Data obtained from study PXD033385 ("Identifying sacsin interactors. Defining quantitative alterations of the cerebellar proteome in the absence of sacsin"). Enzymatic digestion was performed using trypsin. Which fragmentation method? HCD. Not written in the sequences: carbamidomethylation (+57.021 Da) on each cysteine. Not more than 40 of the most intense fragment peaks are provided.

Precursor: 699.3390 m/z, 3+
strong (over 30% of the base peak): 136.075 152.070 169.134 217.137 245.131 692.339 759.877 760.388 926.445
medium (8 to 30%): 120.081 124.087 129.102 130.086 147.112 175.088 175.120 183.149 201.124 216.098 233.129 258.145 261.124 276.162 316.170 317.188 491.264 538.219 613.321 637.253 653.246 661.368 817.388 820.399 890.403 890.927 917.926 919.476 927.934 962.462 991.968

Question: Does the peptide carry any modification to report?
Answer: Nope.

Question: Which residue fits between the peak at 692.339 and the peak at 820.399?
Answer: Peak-to-peak difference 128.060; matches glutamine (Q), residue mass 128.059.

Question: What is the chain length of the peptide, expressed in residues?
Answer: 19 residues.

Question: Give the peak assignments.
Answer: 175.120 is y1 +R | 276.162 is y2 +T | 692.339 is y6 | 820.399 is y7 +Q | 962.462 is y9 +AA | 759.877 is y14 2+ | 817.388 is y15 2+ +D | 890.927 is y16 2+ +F | 926.445 is y17 2+ +A | 991.968 is y18 2+ +M | 245.131 is b2 +LM | 316.170 is b3 +A | 917.926 is y17-NH3 2+ | 217.137 is a2 | 120.081 is immonium F

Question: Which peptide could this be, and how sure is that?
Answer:
1. LMAFDTRAPMAAQGMVETR (confidence 99%)